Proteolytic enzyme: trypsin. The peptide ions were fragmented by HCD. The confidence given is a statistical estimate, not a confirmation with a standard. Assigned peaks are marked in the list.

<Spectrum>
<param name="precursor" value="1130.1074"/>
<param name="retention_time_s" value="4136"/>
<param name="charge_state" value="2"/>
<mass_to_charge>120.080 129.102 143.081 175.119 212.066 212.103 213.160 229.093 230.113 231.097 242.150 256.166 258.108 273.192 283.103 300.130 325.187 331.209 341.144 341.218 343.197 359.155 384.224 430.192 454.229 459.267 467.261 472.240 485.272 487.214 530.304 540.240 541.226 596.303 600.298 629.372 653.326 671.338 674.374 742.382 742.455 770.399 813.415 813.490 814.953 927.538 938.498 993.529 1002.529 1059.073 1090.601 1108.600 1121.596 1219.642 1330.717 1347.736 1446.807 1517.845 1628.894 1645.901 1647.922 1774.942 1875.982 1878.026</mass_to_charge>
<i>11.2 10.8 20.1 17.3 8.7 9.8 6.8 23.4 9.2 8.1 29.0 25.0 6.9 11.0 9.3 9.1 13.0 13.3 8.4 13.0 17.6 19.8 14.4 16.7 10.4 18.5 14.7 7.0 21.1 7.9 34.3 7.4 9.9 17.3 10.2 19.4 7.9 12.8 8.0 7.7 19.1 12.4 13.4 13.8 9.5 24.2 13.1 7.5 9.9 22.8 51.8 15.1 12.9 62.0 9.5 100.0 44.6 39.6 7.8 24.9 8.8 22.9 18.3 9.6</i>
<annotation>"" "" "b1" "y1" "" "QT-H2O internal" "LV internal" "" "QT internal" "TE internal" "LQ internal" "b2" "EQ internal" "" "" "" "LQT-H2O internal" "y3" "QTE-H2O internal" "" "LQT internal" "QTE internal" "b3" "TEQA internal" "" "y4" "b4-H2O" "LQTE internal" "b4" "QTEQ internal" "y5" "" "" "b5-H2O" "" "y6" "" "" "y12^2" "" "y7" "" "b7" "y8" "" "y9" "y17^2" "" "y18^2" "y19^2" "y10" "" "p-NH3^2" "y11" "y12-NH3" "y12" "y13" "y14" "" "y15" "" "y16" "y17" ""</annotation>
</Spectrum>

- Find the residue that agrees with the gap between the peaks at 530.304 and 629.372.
  The two peaks differ by 99.068; this matches valine (V), residue mass 99.068.

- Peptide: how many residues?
  20 residues in total.

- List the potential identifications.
  [Carbamyl]-VLQTEQAVKEYNALVAQGVR
Chance of being right: 0.99
Could also be: -

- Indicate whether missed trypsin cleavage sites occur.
  Yes; the enzyme missed 1, after K9.